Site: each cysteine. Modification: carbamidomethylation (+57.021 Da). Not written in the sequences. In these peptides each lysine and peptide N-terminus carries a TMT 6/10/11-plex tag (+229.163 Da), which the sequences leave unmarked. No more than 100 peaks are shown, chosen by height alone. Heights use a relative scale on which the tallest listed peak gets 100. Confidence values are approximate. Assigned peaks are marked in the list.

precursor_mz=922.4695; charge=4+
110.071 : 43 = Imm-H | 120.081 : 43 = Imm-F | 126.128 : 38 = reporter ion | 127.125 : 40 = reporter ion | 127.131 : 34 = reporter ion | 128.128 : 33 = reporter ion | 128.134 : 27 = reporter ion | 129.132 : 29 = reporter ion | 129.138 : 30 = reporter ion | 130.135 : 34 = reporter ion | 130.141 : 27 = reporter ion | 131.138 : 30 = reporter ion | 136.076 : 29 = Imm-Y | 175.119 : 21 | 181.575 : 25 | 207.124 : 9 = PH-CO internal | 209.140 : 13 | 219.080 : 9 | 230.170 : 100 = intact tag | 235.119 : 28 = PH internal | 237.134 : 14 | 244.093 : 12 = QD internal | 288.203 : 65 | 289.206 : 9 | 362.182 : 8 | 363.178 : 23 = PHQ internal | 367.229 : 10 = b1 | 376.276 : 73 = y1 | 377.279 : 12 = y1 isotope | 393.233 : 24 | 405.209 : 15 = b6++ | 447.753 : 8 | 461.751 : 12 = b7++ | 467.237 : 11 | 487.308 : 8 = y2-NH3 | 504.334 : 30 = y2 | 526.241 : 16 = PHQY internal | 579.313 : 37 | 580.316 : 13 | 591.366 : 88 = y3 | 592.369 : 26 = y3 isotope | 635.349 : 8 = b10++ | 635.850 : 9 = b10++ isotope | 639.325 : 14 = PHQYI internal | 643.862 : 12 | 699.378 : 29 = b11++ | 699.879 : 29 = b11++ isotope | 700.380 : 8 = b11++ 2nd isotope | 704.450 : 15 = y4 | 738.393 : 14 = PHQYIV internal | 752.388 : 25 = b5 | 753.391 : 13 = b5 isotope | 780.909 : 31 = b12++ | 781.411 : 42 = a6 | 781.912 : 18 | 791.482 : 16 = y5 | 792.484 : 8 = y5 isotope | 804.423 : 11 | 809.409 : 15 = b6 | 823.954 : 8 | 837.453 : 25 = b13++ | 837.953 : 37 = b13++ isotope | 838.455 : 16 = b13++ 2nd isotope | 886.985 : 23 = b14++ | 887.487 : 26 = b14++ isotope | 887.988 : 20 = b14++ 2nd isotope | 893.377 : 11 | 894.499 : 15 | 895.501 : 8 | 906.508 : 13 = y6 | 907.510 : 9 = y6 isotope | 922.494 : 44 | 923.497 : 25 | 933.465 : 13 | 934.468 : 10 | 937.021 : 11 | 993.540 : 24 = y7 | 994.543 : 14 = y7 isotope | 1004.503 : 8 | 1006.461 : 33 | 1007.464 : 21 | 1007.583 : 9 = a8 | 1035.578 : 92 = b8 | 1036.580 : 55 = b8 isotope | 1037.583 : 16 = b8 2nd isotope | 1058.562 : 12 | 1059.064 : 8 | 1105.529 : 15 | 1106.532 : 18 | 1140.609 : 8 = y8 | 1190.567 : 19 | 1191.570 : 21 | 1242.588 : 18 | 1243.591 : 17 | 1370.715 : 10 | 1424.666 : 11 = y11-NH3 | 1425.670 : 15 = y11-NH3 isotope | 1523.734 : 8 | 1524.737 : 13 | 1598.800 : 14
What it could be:
* HNGVDGLIPHQYIVVQDMDDAFSDSLSQK [99%]
Intensity explained: 70% | Backbone bonds with an ion: 18 of 28 | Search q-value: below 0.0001 | Species: Mus musculus
Likely interfering peptide: YWPQEAGEYAVHVLCNSEDIR [z=3] - y1 (175.119) | y2 (288.203) | b2 (579.313) | b4 (804.423) | y7 (893.377) | b5 (933.465) | b6 (1004.503) | y8 (1006.461) | y9 (1105.529) | b8 (1190.567) | y10 (1242.588) | b11 (1523.734)

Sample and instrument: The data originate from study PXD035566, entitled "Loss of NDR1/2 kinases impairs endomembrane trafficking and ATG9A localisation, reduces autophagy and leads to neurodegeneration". The sample comes from Mus musculus. Experimental condition: strain: C57BL/6J background; material: hippocampus; time: postnatal day 20; extract: total proteome (phospho-enrichment flow-through), high-pH reversed-phase fraction; tmt mix: 5 control and 5 Ndr1/2 double knockout hippocampi; fraction: high-pH fraction 4. Digestion enzyme: trypsin. Mass spectrometer Orbitrap Eclipse, fragmentation HCD.